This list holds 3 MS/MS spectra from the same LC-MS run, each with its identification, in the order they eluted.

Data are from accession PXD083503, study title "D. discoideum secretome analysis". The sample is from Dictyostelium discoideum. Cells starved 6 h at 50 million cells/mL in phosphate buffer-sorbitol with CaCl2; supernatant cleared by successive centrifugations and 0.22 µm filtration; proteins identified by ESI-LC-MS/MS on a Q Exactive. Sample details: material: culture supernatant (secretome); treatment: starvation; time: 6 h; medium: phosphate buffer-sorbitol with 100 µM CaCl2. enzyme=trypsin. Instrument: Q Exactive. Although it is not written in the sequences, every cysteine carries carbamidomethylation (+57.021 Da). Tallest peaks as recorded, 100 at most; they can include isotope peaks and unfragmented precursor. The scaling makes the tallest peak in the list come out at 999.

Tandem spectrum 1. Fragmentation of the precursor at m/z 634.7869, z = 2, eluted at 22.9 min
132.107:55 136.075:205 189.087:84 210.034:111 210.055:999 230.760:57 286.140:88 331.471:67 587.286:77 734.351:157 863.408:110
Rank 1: YNQEFNNSPR (high, 90%)
Molecular formula: C54H77N17O19
Calculated mass: 1267.5582 Da
Matched intensity: 27%
Stretches of unproven order: Y1-Q3, N6-R10
Peak assignments:
| m/z | ion |
|---|---|
| 136.075 | Y immonium |
| 587.286 | y5 |
| 734.351 | y6 |
| 863.408 | y7 |

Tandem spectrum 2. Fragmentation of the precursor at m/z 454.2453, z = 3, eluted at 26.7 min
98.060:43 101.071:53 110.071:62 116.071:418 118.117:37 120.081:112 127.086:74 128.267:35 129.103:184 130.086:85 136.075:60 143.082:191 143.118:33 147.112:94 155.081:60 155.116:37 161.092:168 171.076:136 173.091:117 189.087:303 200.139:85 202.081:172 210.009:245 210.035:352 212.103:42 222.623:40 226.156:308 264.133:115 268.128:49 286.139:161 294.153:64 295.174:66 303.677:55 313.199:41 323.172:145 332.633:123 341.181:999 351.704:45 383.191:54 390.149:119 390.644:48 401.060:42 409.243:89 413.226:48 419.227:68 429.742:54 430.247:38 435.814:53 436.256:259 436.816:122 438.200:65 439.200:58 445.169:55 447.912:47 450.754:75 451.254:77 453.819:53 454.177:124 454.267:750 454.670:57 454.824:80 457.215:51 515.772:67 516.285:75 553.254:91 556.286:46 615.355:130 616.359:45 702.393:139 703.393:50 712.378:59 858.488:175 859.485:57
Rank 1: STSNLGVGHVYVK (high, 90%)
Molecular formula: C60H97N17O19
Calculated mass: 1359.7147 Da
Matched intensity: 20%
Stretches of unproven order: S1-T2, S3-L5, G6-V7, G8-V10, Y11-V12
Peak assignments:
| m/z | ion |
|---|---|
| 110.071 | H immonium |
| 129.103 | y1-H2O |
| 130.086 | y1-NH3 |
| 136.075 | Y immonium |
| 147.112 | y1 |
| 161.092 | a2 |
| 171.076 | b2-H2O |
| 189.087 | b2 |
| 351.704 | y6^2 |
| 409.243 | y3 |
| 429.742 | y8^2 |
| 430.247 | y8^2 13C |
| 702.393 | y6 |
| 703.393 | y6 13C |
| 858.488 | y8 |
| 859.485 | y8 13C |

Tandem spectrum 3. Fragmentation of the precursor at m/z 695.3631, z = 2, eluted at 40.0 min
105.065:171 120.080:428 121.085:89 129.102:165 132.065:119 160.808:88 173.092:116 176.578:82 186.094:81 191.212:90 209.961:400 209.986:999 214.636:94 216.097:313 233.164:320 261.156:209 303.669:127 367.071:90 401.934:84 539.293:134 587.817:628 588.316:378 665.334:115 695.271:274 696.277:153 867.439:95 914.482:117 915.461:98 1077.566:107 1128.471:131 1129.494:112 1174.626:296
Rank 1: SQPPLFTQMVNK (high, 90%)
Molecular formula: C62H100N16O18S
Calculated mass: 1388.7122 Da
Matched intensity: 42%
Stretches of unproven order: S1-Q2, P4-L5, F6-V10, N11-K12
Peak assignments:
| m/z | ion |
|---|---|
| 120.080 | F immonium |
| 121.085 | F immonium 13C |
| 129.102 | y1-H2O |
| 216.097 | b2 |
| 261.156 | y2 |
| 539.293 | y9^2 |
| 587.817 | y10^2 |
| 588.316 | y10^2 13C |
| 867.439 | y7 |
| 1077.566 | y9 |
| 1174.626 | y10 |